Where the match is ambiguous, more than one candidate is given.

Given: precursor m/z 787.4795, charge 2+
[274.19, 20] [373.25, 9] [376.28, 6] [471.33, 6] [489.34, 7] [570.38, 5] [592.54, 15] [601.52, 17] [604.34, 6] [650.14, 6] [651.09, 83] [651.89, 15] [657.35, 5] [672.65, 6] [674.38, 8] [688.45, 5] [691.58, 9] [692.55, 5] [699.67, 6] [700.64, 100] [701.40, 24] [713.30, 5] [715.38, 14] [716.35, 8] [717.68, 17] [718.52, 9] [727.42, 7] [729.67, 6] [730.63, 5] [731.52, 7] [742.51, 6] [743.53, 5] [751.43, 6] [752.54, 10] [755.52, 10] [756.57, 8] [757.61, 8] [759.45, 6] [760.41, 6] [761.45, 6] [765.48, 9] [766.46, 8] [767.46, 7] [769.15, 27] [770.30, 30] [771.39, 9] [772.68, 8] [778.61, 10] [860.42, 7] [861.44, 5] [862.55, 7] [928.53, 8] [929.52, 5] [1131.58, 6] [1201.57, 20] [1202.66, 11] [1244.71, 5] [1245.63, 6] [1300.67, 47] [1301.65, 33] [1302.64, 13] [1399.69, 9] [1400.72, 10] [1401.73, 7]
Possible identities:
1. (+229.16)-FLPLTWNPK(+229.16) 0.45
Observed mass: 1572.944 Da
Peak identities:
[274.19, 20][?] [373.25, 9][?] [376.28, 6][y1] [471.33, 6][?] [489.34, 7][?] [570.38, 5][?] [592.54, 15][?] [601.52, 17][?] [604.34, 6][?] [650.14, 6][?] [651.09, 83][?] [651.89, 15][?] [657.35, 5][?] [672.65, 6][?] [674.38, 8][?] [688.45, 5][?] [691.58, 9][?] [692.55, 5][?] [699.67, 6][?] [700.64, 100][b4] [701.40, 24][?] [713.30, 5][?] [715.38, 14][?] [716.35, 8][?] [717.68, 17][?] [718.52, 9][?] [727.42, 7][?] [729.67, 6][?] [730.63, 5][?] [731.52, 7][?] [742.51, 6][?] [743.53, 5][?] [751.43, 6][?] [752.54, 10][?] [755.52, 10][?] [756.57, 8][?] [757.61, 8][?] [759.45, 6][?] [760.41, 6][?] [761.45, 6][?] [765.48, 9][?] [766.46, 8][?] [767.46, 7][?] [769.15, 27][?] [770.30, 30][?] [771.39, 9][?] [772.68, 8][?] [778.61, 10][prec-H2O++] [860.42, 7][?] [861.44, 5][?] [862.55, 7][?] [928.53, 8][?] [929.52, 5][?] [1131.58, 6][?] [1201.57, 20][?] [1202.66, 11][?] [1244.71, 5][?] [1245.63, 6][?] [1300.67, 47][?] [1301.65, 33][?] [1302.64, 13][?] [1399.69, 9][?] [1400.72, 10][?] [1401.73, 7][?]

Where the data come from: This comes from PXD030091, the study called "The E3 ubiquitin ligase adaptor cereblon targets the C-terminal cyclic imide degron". Species listed for the study: Homo sapiens and Bos taurus. The proteins had been digested by trypsin. Mass spectrometer Orbitrap Fusion Lumos, fragmentation CID. MS2 resolution: low (0.5 m/z tolerance).